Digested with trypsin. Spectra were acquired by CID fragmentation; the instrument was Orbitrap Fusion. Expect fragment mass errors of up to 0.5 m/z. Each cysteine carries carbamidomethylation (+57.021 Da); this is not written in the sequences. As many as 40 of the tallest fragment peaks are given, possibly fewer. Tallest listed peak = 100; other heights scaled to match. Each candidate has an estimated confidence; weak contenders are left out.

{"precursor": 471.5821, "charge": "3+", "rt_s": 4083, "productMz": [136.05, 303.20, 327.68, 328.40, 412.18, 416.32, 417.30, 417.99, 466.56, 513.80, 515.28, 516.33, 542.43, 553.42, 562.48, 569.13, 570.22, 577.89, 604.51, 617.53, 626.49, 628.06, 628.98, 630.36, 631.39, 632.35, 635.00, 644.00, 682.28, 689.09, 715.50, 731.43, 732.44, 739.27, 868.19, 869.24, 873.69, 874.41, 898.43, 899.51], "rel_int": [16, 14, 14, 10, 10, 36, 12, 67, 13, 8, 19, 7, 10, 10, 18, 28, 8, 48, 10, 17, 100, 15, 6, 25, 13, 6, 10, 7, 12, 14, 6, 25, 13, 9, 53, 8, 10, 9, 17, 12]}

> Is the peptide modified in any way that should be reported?
No, there is none to report.

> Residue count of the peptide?
Number of residues: 12.

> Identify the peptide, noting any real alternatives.
SACHLLTDVLQR (almost certain, 99%)

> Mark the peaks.
y2 = 303.20 | y3 = 416.32 | y3 iso1 = 417.30 | y4 = 515.28 | y4 iso1 = 516.33 | b5 = 569.13 | b5 iso1 = 570.22 | y10^2 = 628.06 | y5 = 630.36 | y5 iso1 = 631.39 | b6 = 682.28 | y6 = 731.43 | y6 iso1 = 732.44 | b8 = 898.43

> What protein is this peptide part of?
Transcription initiation factor TFIID subunit 3 (TAF3, Q5VWG9), residues 29 to 40.